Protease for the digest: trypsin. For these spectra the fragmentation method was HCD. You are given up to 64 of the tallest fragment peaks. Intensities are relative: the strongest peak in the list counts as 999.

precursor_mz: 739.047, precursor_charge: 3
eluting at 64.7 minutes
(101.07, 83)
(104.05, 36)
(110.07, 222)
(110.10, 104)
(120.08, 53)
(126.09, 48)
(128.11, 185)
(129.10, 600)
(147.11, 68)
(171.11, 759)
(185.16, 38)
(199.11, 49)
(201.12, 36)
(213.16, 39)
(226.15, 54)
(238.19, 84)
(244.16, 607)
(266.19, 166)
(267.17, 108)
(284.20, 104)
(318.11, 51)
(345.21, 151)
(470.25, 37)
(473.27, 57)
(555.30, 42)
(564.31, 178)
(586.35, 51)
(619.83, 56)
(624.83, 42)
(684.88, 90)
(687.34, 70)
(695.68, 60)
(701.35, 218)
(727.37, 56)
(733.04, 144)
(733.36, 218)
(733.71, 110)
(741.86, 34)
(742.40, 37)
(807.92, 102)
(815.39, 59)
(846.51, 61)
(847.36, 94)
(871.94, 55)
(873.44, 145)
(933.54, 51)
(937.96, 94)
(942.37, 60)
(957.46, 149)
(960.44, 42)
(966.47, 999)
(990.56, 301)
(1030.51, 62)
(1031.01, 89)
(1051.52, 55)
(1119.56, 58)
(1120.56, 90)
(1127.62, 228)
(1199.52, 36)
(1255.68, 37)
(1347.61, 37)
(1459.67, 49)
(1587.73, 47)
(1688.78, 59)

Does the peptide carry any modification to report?
Yes. Modification entry: acetylation on the N-terminus.

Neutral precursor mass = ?
Multiplying (m/z − 1.00728) by 3 gives a neutral mass of 2214.119 Da.

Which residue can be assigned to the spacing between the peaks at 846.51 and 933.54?
Taking the difference yields 87.03, in agreement with serine (S), residue mass 87.03.

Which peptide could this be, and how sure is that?
[Acetyl]-LKGEMMDLQHGSLFLQTPK (confident)

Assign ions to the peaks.
| m/z | ion |
|---|---|
| 101.07 | immonium Q |
| 104.05 | immonium M |
| 110.07 | immonium H |
| 120.08 | immonium F |
| 128.11 | a1 |
| 129.10 | y1-H2O |
| 147.11 | y1 |
| 171.11 | b3^2 |
| 199.11 | internal TP |
| 201.12 | internal SL |
| 226.15 | y2-H2O |
| 244.16 | y2 |
| 266.19 | b2-H2O |
| 267.17 | b2-NH3 |
| 284.20 | b2 |
| 318.11 | internal GEM |
| 345.21 | y3 |
| 473.27 | y4 |
| 555.30 | y10-H2O^2 |
| 564.31 | y10^2 |
| 586.35 | y5 |
| 684.88 | y12^2 |
| 687.34 | y18^3 |
| 733.04 | p-H2O^3 |
| 733.36 | p-NH3^3 |
| 741.86 | b13^2 |
| 742.40 | y13^2 |
| 807.92 | y14^2 |
| 815.39 | b14^2 |
| 846.51 | y7 |
| 847.36 | b7 |
| 871.94 | b15^2 |
| 873.44 | y15^2 |
| 933.54 | y8 |
| 937.96 | y16^2 |
| 957.46 | y17-H2O^2 |
| 960.44 | b8 |
| 966.47 | y17^2 |
| 990.56 | y9 |
| 1030.51 | y18^2 |
| 1031.01 | y18^2 isotope |
| 1127.62 | y10 |
| 1255.68 | y11 |